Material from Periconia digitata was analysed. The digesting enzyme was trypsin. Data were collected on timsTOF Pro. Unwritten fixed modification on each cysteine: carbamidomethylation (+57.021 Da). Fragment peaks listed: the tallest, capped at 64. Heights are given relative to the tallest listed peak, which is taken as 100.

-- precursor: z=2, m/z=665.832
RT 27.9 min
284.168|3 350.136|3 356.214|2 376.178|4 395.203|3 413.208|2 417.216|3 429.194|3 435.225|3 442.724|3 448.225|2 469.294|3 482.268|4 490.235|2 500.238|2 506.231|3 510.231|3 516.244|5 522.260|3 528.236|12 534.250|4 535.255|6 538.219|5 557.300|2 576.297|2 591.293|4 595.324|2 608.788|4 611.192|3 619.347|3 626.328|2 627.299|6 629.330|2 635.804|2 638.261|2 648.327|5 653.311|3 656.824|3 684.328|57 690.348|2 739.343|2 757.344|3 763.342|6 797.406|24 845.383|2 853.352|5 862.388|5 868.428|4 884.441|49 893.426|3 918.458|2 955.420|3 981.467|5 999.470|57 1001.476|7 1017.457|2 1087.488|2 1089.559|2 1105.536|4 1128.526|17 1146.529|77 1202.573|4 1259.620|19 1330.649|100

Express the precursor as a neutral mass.
1329.649 Da = 2 × (m/z − 1.00728).

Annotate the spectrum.
284.168: y2+ +HK, 413.208: y3+ +E, 528.236: y4+ +D, 627.299: y5+ +V, 684.328: y6+ +G, 797.406: y7+ +L, 884.441: y8+ +S, 442.724: y8++, 999.470: y9+ +D, 500.238: y9++, 1146.529: y10+ +F, 1259.620: y11+ +L, 534.250: b5+, 918.458: b9+, 395.203: y3-H2O+, 510.231: y4-H2O+, 981.467: y9-H2O+, 1128.526: y10-H2O+, 516.244: b5-H2O+, 629.330: b6-H2O+, 656.824: precursor-H2O++, 1330.649: precursor+

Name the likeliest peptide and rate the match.
ALFDSLGVDEHK
Certainty: very high
Could also be: -

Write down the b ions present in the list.
b5 and b9.

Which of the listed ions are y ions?
y2, y3, y4, y5, y6, y7, y8, y9, y10 and y11.